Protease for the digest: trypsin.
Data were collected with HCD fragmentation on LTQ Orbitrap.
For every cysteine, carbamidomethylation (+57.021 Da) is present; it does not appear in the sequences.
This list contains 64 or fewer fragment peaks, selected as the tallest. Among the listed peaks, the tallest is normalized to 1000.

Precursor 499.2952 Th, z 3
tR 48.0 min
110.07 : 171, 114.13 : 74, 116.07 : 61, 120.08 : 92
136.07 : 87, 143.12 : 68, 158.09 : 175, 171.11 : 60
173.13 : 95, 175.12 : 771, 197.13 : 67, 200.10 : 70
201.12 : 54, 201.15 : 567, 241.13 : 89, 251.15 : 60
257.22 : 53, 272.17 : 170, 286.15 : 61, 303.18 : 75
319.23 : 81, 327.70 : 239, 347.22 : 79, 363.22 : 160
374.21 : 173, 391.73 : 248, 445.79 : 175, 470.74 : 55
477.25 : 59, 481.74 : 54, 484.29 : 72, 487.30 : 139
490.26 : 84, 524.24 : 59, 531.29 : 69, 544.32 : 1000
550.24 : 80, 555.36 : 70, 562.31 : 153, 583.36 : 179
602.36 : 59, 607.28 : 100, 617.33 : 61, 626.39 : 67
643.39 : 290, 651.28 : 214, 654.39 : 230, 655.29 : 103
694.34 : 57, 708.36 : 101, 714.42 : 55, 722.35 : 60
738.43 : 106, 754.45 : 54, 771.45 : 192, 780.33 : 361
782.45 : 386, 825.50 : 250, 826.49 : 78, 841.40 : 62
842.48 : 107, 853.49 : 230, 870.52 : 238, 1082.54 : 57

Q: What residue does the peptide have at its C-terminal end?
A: Arginine (R).

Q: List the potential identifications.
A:
  (me2)-TRPTVAAGAVGLAQR [0.90]

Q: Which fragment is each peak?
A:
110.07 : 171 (unassigned), 114.13 : 74 (unassigned), 116.07 : 61 (unassigned), 120.08 : 92 (unassigned)
136.07 : 87 (unassigned), 143.12 : 68 (VA-CO internal), 158.09 : 175 (y(1)-NH3), 171.11 : 60 (VA internal)
173.13 : 95 (TV-CO internal), 175.12 : 771 (y(1)), 197.13 : 67 (unassigned), 200.10 : 70 (AQ internal)
201.12 : 54 (TV internal), 201.15 : 567 (unassigned), 241.13 : 89 (unassigned), 251.15 : 60 (unassigned)
257.22 : 53 (unassigned), 272.17 : 170 (unassigned), 286.15 : 61 (y(2)-NH3), 303.18 : 75 (y(2))
319.23 : 81 (unassigned), 327.70 : 239 (b(6)^2+), 347.22 : 79 (unassigned), 363.22 : 160 (b(7)^2+)
374.21 : 173 (y(3)), 391.73 : 248 (b(8)^2+), 445.79 : 175 (unassigned), 470.74 : 55 (unassigned)
477.25 : 59 (unassigned), 481.74 : 54 (unassigned), 484.29 : 72 (b(4)), 487.30 : 139 (y(4))
490.26 : 84 (unassigned), 524.24 : 59 (unassigned), 531.29 : 69 (unassigned), 544.32 : 1000 (y(5))
550.24 : 80 (unassigned), 555.36 : 70 (a(5)), 562.31 : 153 (unassigned), 583.36 : 179 (b(5))
602.36 : 59 (unassigned), 607.28 : 100 (unassigned), 617.33 : 61 (unassigned), 626.39 : 67 (unassigned)
643.39 : 290 (y(6)), 651.28 : 214 (unassigned), 654.39 : 230 (b(6)), 655.29 : 103 (unassigned)
694.34 : 57 (unassigned), 708.36 : 101 (unassigned), 714.42 : 55 (y(7)), 722.35 : 60 (unassigned)
738.43 : 106 (unassigned), 754.45 : 54 (a(8)), 771.45 : 192 (y(8)), 780.33 : 361 (unassigned)
782.45 : 386 (b(8)), 825.50 : 250 (a(9)), 826.49 : 78 (unassigned), 841.40 : 62 (unassigned)
842.48 : 107 (y(9)), 853.49 : 230 (b(9)), 870.52 : 238 (unassigned), 1082.54 : 57 (unassigned)

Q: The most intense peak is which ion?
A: m/z 544.32 corresponds to y(5), i.e. the last 5 residues (GLAQR), charge 1+.

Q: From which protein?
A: Medium-chain specific acyl-CoA dehydrogenase, mitochondrial (Acadm, P45952), residues 280 to 294.